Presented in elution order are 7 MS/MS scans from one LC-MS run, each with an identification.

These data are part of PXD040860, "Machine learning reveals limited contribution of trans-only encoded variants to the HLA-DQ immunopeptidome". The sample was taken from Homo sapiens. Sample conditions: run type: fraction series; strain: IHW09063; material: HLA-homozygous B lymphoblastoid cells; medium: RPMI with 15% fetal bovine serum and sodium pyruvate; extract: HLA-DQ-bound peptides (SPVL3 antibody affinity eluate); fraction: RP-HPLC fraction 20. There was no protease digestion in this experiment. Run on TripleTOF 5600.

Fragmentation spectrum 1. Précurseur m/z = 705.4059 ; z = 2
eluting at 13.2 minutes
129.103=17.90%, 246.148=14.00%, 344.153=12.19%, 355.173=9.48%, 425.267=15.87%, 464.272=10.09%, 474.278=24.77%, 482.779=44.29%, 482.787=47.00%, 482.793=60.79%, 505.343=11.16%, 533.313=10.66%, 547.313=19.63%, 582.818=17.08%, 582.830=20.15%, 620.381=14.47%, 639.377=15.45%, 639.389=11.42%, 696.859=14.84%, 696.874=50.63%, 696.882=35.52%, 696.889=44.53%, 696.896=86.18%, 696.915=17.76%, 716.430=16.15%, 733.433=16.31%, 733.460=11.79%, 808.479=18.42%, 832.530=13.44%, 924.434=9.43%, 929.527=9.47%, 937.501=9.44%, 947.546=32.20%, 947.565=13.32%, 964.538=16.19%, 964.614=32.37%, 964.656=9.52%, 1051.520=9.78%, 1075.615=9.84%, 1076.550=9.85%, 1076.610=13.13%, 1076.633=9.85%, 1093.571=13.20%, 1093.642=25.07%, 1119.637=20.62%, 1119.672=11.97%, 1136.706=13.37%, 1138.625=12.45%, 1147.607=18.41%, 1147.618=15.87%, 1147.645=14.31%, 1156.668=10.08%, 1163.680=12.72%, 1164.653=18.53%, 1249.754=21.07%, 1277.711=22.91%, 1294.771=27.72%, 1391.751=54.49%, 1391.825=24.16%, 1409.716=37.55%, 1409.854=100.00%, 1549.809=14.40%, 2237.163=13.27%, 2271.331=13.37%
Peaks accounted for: y2 +IN (246.15); y10 (1156.67); b7++ (425.27); b8 +D (964.54); b8++ (482.79); b9 +E (1093.64); b9++ (547.31); b10 +A (1164.65); b10++ (582.83); b11 +I (1277.71); b11++ (639.38); y10-H2O (1138.63); b5-NH3 (620.38); b6-NH3 (733.46); b7-NH3 (832.53); b8-NH3 (947.55); b8-NH3++ (474.28); b9-H2O (1075.62); b9-NH3 (1076.61); b10-NH3 (1147.62); a11 (1249.75); prec-NH3++ (696.88); b9-H2O M+1 (1076.63)
Best match: RPNRLIVDEAIN
Est. probability: 99%
Order taken from the database: R1-P2, N3-V7

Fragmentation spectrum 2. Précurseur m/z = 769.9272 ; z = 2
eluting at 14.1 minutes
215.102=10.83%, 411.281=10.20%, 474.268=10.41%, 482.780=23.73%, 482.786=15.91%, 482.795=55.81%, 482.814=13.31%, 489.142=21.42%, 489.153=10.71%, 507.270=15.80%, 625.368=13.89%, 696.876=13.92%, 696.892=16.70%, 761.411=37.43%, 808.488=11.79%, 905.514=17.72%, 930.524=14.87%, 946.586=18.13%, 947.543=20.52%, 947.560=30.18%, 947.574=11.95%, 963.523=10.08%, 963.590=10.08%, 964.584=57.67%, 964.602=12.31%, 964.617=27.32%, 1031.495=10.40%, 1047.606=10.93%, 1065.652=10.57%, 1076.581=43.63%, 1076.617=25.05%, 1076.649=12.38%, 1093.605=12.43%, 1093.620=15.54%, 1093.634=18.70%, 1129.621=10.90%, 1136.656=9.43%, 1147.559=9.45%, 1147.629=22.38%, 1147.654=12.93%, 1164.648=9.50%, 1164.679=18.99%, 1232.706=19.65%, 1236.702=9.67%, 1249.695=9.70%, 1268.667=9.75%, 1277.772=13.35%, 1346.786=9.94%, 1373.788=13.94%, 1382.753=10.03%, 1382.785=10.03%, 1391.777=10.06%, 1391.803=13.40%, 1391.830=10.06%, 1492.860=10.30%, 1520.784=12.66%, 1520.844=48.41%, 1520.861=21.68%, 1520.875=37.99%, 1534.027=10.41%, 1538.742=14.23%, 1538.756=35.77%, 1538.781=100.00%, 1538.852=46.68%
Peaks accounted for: y12 (1382.75); b8 (964.58); b8++ (482.79); b9 +E (1093.61); b10 +A (1164.65); b11 +I (1277.77); b12 +N (1391.78); y11-NH3 (1268.67); b4-NH3 (507.27); b8-H2O (946.59); b8-NH3 (947.54); b8-NH3++ (474.27); b9-NH3 (1076.58); b10-NH3 (1147.63); b12-H2O (1373.79); a10 (1136.66); prec-NH3++ (761.41); b8-H2O M+1 (947.57)
Best match: RPNRLIVDEAINE
Est. probability: 99%
Order taken from the database: P2-D8

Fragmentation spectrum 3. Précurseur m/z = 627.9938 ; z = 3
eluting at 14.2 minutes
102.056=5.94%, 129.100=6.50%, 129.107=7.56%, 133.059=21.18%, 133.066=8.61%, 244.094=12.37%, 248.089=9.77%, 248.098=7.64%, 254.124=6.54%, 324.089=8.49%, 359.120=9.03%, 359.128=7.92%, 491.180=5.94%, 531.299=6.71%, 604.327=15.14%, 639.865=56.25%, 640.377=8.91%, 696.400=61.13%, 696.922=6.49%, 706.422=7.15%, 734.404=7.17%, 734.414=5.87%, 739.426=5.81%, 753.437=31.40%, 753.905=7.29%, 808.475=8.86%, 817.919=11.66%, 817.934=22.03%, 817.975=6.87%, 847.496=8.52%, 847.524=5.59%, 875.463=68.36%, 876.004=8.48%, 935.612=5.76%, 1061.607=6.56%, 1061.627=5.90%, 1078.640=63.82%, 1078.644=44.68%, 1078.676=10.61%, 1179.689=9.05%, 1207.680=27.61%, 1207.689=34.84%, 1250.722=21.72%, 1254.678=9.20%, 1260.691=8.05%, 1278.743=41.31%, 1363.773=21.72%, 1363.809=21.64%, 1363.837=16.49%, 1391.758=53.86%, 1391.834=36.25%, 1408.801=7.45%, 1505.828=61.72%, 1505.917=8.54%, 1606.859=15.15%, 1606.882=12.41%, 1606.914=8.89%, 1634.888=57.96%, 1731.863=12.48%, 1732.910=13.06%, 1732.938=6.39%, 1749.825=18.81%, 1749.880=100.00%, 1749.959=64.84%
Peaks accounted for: y1 +N (133.06); y2 +D (248.09); y4 +NE (491.18); b9 (1078.64); b10 +E (1207.68); b10++ (604.33); b11 +A (1278.74); b11++ (639.87); b12 +I (1391.76); b12++ (696.40); b13 +N (1505.83); b13++ (753.44); b14 +E (1634.89); b14++ (817.93); b15 +D (1749.88); b15++ (875.46); y3-H2O (359.12); b2-NH3 (254.12); b6-NH3 (734.40); b7-NH3 (847.50); b9-NH3 (1061.61); b9-NH3++ (531.30); b11-H2O (1260.69); b15-H2O (1731.86); b15-NH3 (1732.91); a10 (1179.69); a11 (1250.72); a12 (1363.81); a14 (1606.88); int(NE) (244.09); int(NED) (359.13); imm. E (102.06); b11++ M+1 (640.38)
Best match: NRPNRLIVDEAINEDN
Est. probability: 90%
Order taken from the database: N1-D9

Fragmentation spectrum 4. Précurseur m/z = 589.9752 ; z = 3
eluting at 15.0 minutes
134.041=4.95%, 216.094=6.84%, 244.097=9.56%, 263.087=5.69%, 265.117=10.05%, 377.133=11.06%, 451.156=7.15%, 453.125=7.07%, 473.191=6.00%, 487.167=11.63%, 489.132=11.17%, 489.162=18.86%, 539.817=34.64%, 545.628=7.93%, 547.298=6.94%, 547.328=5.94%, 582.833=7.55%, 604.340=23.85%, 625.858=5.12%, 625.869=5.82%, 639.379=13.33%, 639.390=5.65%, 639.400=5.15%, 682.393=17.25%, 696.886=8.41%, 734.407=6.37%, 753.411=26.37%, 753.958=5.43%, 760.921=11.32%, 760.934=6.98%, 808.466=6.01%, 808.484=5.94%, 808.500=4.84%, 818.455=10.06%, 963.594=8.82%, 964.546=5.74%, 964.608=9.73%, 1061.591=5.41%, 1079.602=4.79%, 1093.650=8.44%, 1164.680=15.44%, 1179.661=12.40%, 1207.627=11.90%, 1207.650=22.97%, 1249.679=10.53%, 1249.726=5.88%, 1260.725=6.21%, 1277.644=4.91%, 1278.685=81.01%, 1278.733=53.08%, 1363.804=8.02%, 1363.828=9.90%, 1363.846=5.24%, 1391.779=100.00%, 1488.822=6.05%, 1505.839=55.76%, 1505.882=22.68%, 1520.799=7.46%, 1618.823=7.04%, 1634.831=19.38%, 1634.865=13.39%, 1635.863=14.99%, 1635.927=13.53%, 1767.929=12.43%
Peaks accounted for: y1 +D (134.04); y2 +E (263.09); y3 +N (377.13); b8 (963.59); b9++ +D (539.82); b10 +E (1207.65); b10++ (604.34); b11 +A (1278.69); b12 +I (1391.78); b13 +N (1505.84); b13++ (753.41); b14 +E (1634.87); y4-NH3 (473.19); y14-H2O (1635.86); y14-H2O++ (818.46); b6-NH3 (734.41); b9-NH3 (1061.59); b11-H2O (1260.73); b13-NH3 (1488.82); a10 (1179.66); int(NE-CO) (216.09); int(NE) (244.10); b8 M+1 (964.61)
Best match: NRPNRLIVDEAINED
Est. probability: 98%
Order taken from the database: N1-V8

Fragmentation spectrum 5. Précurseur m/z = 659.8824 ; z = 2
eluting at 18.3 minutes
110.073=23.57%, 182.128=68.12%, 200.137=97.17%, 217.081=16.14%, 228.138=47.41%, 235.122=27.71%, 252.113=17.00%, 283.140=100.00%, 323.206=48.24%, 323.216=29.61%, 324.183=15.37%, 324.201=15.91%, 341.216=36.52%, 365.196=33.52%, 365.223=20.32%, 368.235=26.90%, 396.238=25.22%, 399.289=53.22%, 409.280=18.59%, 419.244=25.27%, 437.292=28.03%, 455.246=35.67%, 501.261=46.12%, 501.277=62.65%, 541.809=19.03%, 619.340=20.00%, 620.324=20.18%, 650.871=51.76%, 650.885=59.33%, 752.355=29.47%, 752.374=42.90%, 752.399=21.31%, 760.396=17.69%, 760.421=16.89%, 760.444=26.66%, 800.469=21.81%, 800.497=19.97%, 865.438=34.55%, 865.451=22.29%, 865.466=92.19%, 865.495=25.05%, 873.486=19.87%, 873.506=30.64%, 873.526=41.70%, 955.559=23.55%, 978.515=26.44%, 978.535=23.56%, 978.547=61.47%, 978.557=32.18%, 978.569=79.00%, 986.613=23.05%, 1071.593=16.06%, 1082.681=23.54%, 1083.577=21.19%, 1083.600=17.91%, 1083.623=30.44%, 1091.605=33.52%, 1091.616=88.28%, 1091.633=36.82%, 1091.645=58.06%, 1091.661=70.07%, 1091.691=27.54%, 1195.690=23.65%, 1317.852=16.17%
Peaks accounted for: y5 (501.26); y7 +NH (752.37); y8 +L (865.45); y9 +I (978.54); y10 +I (1091.62); b2 +QV (228.14); b3 +I (341.22); y6-H2O (620.32); b3-H2O (323.21); b3-NH3 (324.18); b7-H2O (800.47); b9-NH3 (955.56); b10-NH3 (1083.60); b10-H2O++ (541.81); b11-H2O (1195.69); a2 (200.14); prec-H2O++ (650.87); int(PGQ) (283.14); int(LNH) (365.20); imm. H (110.07)
Best match: QVIILNHPGQIS
Est. probability: 90%
Order taken from the database: Q1-V2, N6-H7, P8-S12

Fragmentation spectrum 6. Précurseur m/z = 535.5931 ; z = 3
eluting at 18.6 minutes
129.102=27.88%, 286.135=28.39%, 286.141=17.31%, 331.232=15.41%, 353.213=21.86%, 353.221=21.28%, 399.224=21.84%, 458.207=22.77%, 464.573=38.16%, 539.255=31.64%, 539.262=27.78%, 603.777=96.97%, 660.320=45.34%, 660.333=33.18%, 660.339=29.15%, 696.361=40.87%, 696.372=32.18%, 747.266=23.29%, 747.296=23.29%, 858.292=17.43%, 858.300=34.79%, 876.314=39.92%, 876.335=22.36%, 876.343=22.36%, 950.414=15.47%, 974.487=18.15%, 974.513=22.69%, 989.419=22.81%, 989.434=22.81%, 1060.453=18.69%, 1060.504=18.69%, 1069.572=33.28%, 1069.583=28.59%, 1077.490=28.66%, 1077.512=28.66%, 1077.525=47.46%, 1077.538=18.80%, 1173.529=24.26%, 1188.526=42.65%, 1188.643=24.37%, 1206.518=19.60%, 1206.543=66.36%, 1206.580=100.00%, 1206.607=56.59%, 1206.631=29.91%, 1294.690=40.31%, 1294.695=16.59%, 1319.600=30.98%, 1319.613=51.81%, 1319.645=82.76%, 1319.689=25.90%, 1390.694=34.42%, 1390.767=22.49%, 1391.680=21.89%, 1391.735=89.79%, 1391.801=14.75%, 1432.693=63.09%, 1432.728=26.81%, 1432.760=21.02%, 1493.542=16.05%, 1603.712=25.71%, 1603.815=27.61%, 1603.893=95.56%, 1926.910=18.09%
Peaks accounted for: y3 +LAK (331.23); y9 (974.49); y10 +C (1077.49); y10++ (539.26); y11 +E (1206.54); y11++ (603.78); y12 +L (1319.61); y12++ (660.32); y13 +L (1432.69); b3 +GDL (286.14); b4 +L (399.22); y1-H2O (129.10); y10-NH3 (1060.45); y11-H2O (1188.53); int(ADDR) (458.21)
Best match: GDLLECADDRADLAK
Est. probability: 90%
Order taken from the database: G1-D2, A7-D12, L13-K15

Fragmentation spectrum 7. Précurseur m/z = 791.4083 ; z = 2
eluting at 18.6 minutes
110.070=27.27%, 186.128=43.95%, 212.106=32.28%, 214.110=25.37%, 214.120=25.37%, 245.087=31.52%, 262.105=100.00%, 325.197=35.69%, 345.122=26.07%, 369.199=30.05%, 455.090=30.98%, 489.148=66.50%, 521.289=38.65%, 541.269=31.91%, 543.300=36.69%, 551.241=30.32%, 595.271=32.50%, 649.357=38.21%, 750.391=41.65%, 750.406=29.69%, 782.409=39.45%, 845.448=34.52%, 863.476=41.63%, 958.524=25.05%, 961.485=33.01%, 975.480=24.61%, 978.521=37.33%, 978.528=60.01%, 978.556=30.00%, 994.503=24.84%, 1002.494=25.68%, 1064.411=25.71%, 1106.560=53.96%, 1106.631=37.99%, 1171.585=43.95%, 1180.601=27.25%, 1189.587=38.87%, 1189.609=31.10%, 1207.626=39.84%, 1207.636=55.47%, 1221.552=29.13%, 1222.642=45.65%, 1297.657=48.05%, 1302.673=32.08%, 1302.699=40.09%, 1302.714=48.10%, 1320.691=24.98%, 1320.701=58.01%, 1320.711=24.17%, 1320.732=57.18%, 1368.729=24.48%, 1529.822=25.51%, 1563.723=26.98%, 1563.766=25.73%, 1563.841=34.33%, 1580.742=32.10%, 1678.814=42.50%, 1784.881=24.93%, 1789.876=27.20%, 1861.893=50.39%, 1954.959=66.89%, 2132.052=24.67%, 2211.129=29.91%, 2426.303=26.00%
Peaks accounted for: y2 +NE (262.11); y12 (1368.73); b2 +NV (214.12); b5 +GLH (521.29); b6 +Q (649.36); b7 +T (750.39); b8 +L (863.48); b9 +D (978.52); b10 +Q (1106.56); b11 +T (1207.63); b12 +L (1320.69); y2-NH3 (245.09); y10-H2O (1180.60); b8-H2O (845.45); b9-NH3 (961.49); b11-H2O (1189.59); b12-H2O (1302.67); a2 (186.13); prec-H2O++ (782.41); imm. H (110.07)
Best match: NVGLHQTLDQTLNE
Est. probability: 99%
Order taken from the database: N1-V2, G3-H5, N13-E14